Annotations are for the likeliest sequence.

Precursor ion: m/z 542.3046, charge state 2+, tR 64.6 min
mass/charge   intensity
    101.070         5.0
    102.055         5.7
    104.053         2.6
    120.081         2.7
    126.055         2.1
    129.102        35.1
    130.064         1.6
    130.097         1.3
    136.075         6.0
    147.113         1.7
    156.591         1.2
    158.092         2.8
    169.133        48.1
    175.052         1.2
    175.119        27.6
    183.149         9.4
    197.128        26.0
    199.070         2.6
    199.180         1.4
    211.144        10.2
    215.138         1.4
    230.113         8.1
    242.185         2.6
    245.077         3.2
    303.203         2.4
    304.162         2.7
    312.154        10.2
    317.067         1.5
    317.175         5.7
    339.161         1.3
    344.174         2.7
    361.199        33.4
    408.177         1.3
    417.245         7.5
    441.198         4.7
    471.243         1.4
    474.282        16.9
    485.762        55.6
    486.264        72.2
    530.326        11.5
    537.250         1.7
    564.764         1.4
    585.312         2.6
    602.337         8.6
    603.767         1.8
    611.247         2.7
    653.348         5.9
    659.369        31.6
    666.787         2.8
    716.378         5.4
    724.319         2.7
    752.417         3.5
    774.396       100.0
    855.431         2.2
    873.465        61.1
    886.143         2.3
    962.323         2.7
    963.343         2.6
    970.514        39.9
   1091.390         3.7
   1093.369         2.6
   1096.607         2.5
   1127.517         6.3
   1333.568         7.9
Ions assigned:
ion	m/z
y6	774.396
y7	873.465
y8²⁺	485.762
int(PV-CO)	169.133
y8	970.514
y5	659.369
y1	175.119
int(PV)	197.128
y4	530.326
int(PVD)	312.154
b2	211.144
a2	183.149
y3	417.245
immonium E	102.055
int(PVDE)	441.198
int(DE)	245.077
y1-NH3	158.092
y2	304.162
int(DELL)	471.243
Assignment: IPVDELLER (confident)
Modifications: none | Calculated monoisotopic mass: 1082.5972 Da | Species: Drosophila melanogaster | Order not shown by the fragments: none

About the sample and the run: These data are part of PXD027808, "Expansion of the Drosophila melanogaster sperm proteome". The biological material was derived from Drosophila melanogaster. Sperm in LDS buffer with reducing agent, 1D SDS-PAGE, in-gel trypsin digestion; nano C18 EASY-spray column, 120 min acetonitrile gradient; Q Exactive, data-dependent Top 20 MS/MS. Conditions of this sample: strain: w1118; material: sperm from seminal vesicles; time: 7 days old; medium: cornmeal medium. Digestion was done with trypsin. Run on Q Exactive.